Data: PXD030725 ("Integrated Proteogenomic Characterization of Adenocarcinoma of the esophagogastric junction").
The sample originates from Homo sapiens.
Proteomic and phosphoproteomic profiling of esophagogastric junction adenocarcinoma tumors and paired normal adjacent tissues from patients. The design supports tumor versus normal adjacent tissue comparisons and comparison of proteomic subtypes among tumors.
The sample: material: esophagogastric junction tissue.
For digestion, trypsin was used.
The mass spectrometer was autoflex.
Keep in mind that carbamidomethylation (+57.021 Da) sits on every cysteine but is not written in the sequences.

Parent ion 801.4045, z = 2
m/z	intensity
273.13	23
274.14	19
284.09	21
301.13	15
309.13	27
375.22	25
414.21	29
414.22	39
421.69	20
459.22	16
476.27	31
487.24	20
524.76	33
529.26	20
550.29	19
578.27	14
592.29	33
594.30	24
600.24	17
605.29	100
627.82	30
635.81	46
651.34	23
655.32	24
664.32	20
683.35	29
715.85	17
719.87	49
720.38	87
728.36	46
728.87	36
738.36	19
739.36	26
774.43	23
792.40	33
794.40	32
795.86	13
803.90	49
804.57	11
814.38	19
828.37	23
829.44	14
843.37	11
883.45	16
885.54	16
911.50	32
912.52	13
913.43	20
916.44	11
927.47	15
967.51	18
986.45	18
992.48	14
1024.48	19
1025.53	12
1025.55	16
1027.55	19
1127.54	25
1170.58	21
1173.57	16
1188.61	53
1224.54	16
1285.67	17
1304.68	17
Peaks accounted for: b2 301.13, internal NHG 309.13, y3 375.22, b3 414.21, y4 476.27, b10-H2O(2+) 605.29, y11(2+) 651.34, b11-NH3(2+) 655.32, y12(2+) 719.87, b12(2+) 728.36, y7 774.43, prec-H2O(2+) 792.40, b6 828.37, y8 911.50, y9 1025.55, y10-H2O 1170.58, y10 1188.61
Suggested sequence: YHIYNHGQLTVEK (firm)
Mods: none
Calculated mass: 1600.7998 Da
Error: -3.3 ppm
Matched intensity: 35%
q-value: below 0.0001
Organism: Homo sapiens
Measured neutral mass: 1600.794 Da
Stretches of unproven order: G7-L9, V11-E12